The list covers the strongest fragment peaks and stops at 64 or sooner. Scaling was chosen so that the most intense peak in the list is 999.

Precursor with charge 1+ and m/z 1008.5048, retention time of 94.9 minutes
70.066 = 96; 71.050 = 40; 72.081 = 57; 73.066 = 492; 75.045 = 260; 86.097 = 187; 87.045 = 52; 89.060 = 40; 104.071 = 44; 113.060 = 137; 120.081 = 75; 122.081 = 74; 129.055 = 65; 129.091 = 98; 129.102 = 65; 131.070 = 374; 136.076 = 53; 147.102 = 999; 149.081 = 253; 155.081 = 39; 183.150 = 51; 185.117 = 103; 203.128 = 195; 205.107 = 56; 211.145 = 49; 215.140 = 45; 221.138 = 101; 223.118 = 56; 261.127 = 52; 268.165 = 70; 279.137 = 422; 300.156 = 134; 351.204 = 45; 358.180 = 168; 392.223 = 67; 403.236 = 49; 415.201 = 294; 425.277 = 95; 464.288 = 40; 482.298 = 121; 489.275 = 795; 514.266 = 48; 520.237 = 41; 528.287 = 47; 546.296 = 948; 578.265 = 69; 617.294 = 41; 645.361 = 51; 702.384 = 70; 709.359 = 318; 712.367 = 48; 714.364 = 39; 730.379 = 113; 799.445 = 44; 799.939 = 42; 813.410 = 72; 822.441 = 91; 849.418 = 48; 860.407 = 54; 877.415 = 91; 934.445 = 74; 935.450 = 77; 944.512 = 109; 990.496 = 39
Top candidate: GELYGPLM[Oxidation]L
Certainty: 0.99
Alternatives: none
Theoretical neutral mass: 1007.4998 Da; Error: -2.2 ppm; Matched intensity: 52%; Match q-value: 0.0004; From protein: Protein YIPF3 (YIPF3, Q9GZM5); Protein positions: 151-159
Peaks accounted for: 70.07 -> imm. P; 86.10 -> imm. L/I; 136.08 -> imm. Y; 215.14 -> y2-CH4SO; 261.13 -> y2-H2O; 268.17 -> internal GPL; 279.14 -> y2; 300.16 -> b3; 358.18 -> internal PLM[Oxidation]; 392.22 -> y3; 415.20 -> internal GPLM[Oxidation]; 425.28 -> y4-CH4SO; 482.30 -> y5-CH4SO; 489.28 -> y4; 520.24 -> b5; 546.30 -> y5; 617.29 -> b6; 645.36 -> y6-CH4SO; 702.38 -> a7; 709.36 -> y6; 712.37 -> b7-H2O; 730.38 -> b7; 813.41 -> b8-CH4SO; 822.44 -> y7; 849.42 -> a8; 877.42 -> b8; 944.51 -> p-CH4SO; 990.50 -> p-H2O

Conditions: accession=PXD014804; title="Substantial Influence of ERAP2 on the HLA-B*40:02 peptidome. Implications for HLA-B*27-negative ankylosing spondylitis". The sample comes from Homo sapiens. Experimental condition: strain: HMy2.C1R transfected with HLA-B*40:02; material: B lymphoblastoid cells; extract: HLA class I-bound peptides (W6/32 immunoaffinity, acid elution). Which protease was used? None; the peptides were measured undigested. MS2 spectra: HCD, acquired on Q Exactive.